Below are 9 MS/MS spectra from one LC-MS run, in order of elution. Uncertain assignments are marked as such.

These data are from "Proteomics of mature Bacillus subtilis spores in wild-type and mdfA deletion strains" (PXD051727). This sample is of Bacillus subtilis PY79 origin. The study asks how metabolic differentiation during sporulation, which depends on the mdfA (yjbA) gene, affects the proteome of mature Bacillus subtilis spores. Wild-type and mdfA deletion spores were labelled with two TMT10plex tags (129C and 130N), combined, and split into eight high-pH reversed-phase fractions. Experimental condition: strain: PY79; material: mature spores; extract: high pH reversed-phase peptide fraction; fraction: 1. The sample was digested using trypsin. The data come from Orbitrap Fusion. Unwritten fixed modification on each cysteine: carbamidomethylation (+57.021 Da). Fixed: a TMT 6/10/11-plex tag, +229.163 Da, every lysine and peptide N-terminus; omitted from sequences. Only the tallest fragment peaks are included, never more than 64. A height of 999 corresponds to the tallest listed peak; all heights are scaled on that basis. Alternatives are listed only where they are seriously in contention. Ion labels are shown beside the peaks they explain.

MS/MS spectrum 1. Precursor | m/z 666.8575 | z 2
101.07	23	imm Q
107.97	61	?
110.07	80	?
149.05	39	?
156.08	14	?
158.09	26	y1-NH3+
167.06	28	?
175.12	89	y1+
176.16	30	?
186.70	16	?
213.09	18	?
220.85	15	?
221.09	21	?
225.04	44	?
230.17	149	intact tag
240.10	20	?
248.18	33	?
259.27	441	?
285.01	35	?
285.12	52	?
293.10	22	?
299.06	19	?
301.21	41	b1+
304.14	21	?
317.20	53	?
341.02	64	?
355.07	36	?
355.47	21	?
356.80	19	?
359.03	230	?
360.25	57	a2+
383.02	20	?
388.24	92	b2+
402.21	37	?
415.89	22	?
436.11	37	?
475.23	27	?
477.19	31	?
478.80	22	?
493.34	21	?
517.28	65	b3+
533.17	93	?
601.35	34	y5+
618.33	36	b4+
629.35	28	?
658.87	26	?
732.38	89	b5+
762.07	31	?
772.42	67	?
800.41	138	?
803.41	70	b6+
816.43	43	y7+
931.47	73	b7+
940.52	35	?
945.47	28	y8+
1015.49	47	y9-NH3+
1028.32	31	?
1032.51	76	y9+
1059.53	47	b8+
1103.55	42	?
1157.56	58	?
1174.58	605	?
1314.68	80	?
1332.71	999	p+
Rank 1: ASETNAQQVR
Match probability: 99%
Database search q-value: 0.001

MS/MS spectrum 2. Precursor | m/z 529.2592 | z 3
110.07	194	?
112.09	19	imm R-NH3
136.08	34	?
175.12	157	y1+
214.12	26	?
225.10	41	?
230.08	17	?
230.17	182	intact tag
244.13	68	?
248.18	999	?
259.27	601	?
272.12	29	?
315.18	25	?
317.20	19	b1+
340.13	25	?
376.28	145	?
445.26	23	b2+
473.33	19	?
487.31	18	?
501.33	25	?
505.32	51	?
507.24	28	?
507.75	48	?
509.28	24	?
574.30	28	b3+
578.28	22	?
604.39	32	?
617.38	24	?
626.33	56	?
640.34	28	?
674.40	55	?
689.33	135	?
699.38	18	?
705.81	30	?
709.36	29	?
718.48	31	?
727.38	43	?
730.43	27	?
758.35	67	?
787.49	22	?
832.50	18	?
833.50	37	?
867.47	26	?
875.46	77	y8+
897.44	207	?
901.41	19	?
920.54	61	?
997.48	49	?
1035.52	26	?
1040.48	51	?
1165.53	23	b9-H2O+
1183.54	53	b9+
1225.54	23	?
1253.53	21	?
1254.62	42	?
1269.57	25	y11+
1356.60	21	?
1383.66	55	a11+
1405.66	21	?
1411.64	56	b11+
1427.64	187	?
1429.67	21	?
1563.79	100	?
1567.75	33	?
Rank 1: SQEDSNLASVER, carrying a sodium ion in place of a proton (+21.982 Da) at an undetermined site
Match probability: 40%

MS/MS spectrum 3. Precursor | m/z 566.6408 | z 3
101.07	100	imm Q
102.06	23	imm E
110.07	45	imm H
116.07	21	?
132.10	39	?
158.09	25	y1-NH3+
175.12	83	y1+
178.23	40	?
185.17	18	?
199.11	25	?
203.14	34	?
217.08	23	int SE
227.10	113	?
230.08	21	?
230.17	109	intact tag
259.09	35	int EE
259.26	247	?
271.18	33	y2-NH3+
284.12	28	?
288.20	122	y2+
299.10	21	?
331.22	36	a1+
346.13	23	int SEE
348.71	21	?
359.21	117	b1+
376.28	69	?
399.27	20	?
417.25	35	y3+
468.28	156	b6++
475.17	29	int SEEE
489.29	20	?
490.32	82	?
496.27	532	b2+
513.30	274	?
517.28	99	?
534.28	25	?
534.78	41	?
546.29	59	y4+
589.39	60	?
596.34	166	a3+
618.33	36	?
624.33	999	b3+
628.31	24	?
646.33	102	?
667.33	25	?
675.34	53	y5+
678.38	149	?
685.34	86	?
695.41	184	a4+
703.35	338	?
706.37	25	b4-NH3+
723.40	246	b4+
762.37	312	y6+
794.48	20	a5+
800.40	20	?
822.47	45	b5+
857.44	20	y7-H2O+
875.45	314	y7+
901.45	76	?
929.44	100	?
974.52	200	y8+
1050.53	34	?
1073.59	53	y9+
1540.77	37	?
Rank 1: EHQVVISEEELR isolated at M+1
Match probability: 99%
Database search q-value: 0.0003

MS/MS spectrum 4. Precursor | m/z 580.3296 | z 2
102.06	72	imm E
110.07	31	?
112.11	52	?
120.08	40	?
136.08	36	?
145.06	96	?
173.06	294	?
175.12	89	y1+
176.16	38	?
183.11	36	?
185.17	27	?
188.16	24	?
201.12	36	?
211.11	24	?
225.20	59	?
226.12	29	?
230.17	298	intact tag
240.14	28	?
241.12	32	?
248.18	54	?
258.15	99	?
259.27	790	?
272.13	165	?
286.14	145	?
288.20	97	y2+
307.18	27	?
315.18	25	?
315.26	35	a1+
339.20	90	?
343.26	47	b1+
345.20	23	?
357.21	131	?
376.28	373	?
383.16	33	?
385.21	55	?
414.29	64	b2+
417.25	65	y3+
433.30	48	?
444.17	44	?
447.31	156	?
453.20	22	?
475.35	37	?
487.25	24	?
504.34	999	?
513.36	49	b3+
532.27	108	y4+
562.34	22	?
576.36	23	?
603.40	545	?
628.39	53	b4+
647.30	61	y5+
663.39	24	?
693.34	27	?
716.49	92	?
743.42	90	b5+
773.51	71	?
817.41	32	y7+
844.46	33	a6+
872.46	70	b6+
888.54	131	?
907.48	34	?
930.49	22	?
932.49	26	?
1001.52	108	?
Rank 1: IAVN(deam)DELR
Match probability: 90%
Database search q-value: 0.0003

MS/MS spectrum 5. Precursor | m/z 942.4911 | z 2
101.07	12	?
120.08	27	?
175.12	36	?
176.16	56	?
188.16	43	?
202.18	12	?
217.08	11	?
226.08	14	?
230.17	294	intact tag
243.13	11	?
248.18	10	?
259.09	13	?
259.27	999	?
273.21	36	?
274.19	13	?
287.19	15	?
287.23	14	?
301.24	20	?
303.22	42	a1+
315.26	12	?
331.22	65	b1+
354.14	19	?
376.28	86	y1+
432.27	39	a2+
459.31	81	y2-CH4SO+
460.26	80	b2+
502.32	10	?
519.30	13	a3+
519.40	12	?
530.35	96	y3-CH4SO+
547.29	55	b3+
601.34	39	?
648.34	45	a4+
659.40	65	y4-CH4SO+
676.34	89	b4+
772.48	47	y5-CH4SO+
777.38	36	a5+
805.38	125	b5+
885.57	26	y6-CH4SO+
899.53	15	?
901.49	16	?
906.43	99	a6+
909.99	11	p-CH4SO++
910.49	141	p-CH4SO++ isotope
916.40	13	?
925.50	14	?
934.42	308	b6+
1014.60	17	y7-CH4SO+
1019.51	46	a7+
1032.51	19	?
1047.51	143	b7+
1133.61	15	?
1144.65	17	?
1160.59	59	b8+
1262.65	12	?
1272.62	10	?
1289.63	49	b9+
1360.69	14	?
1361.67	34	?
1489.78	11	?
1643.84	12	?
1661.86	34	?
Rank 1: TESEEEILEAM(ox)K isolated at M+1
Match probability: 99%
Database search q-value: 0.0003

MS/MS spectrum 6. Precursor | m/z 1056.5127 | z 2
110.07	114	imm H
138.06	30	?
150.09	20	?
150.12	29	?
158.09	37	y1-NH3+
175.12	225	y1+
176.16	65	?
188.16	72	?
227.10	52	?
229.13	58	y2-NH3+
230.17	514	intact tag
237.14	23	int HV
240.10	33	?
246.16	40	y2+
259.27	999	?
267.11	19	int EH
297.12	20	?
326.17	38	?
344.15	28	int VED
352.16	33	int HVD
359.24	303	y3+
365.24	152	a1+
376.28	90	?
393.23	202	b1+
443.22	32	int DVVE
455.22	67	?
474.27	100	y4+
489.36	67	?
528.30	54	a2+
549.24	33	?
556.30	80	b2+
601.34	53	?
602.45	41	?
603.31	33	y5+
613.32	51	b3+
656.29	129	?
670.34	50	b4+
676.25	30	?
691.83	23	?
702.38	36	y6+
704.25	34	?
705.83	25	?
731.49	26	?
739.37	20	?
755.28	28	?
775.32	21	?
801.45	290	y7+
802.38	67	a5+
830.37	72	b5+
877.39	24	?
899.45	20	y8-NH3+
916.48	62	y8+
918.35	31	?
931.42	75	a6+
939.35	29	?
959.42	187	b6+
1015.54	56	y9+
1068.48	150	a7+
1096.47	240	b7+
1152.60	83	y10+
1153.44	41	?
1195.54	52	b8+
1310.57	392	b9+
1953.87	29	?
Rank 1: YYGGCEHVDVVEDIAR isolated at M+1
Match probability: 99%
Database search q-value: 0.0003

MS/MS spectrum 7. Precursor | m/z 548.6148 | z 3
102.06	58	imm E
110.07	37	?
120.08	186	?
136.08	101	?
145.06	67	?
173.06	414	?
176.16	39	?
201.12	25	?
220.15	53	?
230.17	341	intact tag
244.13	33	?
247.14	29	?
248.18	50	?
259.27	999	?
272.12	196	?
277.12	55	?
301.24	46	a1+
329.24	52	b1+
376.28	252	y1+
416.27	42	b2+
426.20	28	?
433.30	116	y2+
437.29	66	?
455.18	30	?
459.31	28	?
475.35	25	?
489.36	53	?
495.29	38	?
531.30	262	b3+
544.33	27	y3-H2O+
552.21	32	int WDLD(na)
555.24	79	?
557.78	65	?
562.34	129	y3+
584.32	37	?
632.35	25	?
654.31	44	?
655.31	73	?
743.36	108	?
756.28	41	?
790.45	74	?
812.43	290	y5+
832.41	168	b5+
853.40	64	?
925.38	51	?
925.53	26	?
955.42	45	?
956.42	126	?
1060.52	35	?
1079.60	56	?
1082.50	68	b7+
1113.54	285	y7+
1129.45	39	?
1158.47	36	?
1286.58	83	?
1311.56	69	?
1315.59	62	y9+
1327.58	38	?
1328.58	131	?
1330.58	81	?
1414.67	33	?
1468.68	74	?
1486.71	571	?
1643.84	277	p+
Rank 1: VSDWDLDEGK, carrying a sodium ion in place of a proton (+21.982 Da) at an undetermined site
Match probability: 90%

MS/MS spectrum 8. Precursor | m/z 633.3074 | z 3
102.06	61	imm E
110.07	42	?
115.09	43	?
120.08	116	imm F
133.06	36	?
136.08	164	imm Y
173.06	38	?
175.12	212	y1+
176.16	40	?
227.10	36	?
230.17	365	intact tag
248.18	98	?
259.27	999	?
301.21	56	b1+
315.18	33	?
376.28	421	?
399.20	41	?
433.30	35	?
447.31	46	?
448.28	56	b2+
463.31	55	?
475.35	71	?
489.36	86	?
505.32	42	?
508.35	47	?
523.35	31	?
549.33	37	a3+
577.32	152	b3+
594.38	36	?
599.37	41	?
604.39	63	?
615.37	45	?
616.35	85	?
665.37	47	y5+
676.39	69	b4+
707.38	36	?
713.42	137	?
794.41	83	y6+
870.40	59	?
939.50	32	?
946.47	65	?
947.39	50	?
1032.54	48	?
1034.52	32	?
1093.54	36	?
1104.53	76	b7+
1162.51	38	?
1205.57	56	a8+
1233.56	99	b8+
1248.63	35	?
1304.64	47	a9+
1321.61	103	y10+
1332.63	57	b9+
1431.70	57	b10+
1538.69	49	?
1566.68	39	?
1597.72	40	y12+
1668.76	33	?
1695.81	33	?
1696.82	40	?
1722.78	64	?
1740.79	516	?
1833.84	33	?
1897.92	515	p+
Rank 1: AFEVYQDEVVYER + a sodium ion in place of a proton (+21.982 Da) (site open)
Match probability: 90%

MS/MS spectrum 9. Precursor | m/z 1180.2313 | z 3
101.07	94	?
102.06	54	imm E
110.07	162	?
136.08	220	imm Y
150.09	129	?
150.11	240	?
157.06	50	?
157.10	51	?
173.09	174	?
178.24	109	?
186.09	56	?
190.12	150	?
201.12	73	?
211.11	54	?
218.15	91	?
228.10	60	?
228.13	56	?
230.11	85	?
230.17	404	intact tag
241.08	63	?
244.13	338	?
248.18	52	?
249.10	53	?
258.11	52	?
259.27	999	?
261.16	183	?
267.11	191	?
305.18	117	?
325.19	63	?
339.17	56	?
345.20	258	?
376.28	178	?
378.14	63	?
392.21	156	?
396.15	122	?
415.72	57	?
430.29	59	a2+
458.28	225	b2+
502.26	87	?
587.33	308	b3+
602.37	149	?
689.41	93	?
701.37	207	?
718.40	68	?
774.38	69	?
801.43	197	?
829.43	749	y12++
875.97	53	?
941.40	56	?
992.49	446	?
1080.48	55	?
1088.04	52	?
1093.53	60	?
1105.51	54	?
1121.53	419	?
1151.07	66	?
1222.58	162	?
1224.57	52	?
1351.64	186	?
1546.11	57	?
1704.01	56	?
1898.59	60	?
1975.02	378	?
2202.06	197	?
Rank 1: EVEIEPEYAGEDCELCSSPMVYKMGR isolated at M+2
Match probability: 35%